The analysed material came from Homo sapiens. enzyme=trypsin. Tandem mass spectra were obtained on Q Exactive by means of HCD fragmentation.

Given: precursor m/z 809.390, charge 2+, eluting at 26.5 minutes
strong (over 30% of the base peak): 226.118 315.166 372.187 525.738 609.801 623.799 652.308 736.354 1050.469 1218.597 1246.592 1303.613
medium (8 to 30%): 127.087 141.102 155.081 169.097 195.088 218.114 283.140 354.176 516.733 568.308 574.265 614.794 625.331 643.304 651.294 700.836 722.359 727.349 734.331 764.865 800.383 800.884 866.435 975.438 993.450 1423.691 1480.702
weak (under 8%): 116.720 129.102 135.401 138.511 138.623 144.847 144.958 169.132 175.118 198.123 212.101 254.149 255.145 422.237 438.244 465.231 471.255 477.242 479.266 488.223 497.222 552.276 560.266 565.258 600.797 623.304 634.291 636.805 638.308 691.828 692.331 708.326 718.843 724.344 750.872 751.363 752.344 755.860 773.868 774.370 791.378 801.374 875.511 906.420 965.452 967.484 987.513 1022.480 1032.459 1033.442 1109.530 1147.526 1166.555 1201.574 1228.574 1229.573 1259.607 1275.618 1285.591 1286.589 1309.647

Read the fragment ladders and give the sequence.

The neutral mass of the precursor (m/z 809.390, 2+) is 1616.765 Da.

y series | from C-terminus | start H2O + H+ (19.018):
y 218.114: +199.096 = a gap, perhaps A + Q
y 315.166: +97.052 = P
y 372.187: +57.021 = G
y 471.255: +99.068 = V
y 568.308: +97.053 = P
y 625.331: +57.023 = G
y 866.435: +241.104 = unidentified residues
y 967.484: +101.049 = T
y 1309.647: +342.163 = a gap, perhaps R + W
y 1423.691: +114.044 = N
y 1480.702: +57.011 = G
Remainder from the last y ion to MH+: 137.07 = H

The b series is read from the N-terminus and starts from a proton (1.007):
b2 195.088: +194.081 = a gap, perhaps G + H
b4 465.231: +270.143 = a gap, perhaps N + R
b 651.294: +186.063 = a gap, perhaps W, or A + D, or E + G
b 752.344: +101.050 = T
b 906.420: +154.076 = a gap, perhaps G + P
b 993.450: +87.030 = S
b 1050.469: +57.019 = G
b 1147.526: +97.057 = P
b 1246.592: +99.066 = V
b 1303.613: +57.021 = G

From b 465.231, y 1309.647 and the neutral mass: 156.10 = R

These singly charged ions give only part of the sequence: HGNR[186.063]T[154.076]SGPVGP[199.096].

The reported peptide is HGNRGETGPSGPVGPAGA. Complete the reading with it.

186.063: GE, 186.064 by calculation
154.076: GP, 154.074 by calculation
199.096: AGA, 199.096 by calculation
The peptide's calculated mass is 1616.766 Da.

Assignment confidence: 0.99
Explained peaks:
ion	m/z
y(5)	372.187
b(13)	1246.592
b(14)	1303.613
b(14)(2+)	652.308
y(4)	315.166
a(13)	1218.597
b(13)(2+)	623.799
b(16)(2+)	736.354
b(11)(2+)	525.738
b(11)	1050.469
internal GPA	226.118
y(7)	568.308
internal PA	169.097
b(12)(2+)	574.265
b(17)(2+)	764.865
internal GP	155.081
b(6)	651.294
b(10)-H2O	975.438
internal GPAG	283.140
b(15)(2+)	700.836
precursor-H2O(2+) M+1	800.884
y(8)	625.331
precursor-H2O(2+)	800.383
b(11)-H2O(2+)	516.733
b(7)-H2O	734.331
y(17)	1480.702
b(10)	993.450
y(11)	866.435
internal GP-CO	127.087
b(16)-H2O(2+)	727.349
b(2)	195.088
b(14)-H2O(2+)	643.304
y(16)	1423.691
y(3)	218.114
internal PA-CO	141.102
b(13)-H2O(2+)	614.794
a(14)	1275.618
b(7)	752.344
y(12)	967.484
b(12)	1147.526
b(12)-H2O(2+)	565.258
b(13)-NH3	1229.573
a(11)	1022.480
b(4)	465.231
a(6)	623.304
b(13)-H2O	1228.574
b(17)-H2O(2+)	755.860
b(14)-NH3	1286.589
b(11)-H2O	1032.459
internal PVGPA	422.237
a(10)	965.452
y(6)	471.255
b(9)	906.420
b(11)-NH3	1033.442
b(15)-H2O(2+) M+1	692.331
b(14)-H2O	1285.591
b(15)-H2O(2+)	691.828
internal GPV	254.149
a(7)	724.344
b(10)-H2O(2+)	488.223
y(15)	1309.647